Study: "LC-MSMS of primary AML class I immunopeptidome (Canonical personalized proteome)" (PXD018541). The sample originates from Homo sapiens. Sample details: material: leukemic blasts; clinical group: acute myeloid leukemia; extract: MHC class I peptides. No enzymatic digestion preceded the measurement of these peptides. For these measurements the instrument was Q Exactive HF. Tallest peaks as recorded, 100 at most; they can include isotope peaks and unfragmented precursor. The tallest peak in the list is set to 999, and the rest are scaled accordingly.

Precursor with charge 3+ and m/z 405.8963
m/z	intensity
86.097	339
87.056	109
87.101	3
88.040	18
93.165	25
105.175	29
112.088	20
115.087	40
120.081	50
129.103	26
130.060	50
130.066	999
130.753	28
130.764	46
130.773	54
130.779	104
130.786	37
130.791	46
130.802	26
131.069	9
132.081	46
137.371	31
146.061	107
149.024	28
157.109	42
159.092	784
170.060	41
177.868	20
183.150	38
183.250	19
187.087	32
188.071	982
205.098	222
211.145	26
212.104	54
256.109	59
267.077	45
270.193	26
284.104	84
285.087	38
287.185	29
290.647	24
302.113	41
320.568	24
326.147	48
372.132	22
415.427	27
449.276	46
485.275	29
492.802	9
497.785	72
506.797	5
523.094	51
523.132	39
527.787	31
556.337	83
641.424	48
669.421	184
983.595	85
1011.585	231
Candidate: RIFRLPNNW
Conf.: firm, 99%
Modifications: none; Elemental formula: C57H86N18O12; Calculated mass: 1214.6673 Da; Matched intensity: 41%; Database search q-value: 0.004; Protein: Src-like-adapter (SLA, Q13239)
Fragment ions: 86.097 imm(L/I), 87.056 imm(N), 87.101 imm(L/I) isotope, 112.088 imm(R-NH3), 120.081 imm(F), 159.092 imm(W), 187.087 y1-H2O, 205.098 y1, 270.193 b2, 287.185 b4++, 302.113 y2-NH3, 326.147 int. PNN, 449.276 b7++, 497.785 b8-NH3++, 556.337 b4-NH3, 669.421 b5-NH3, 983.595 a8, 1011.585 b8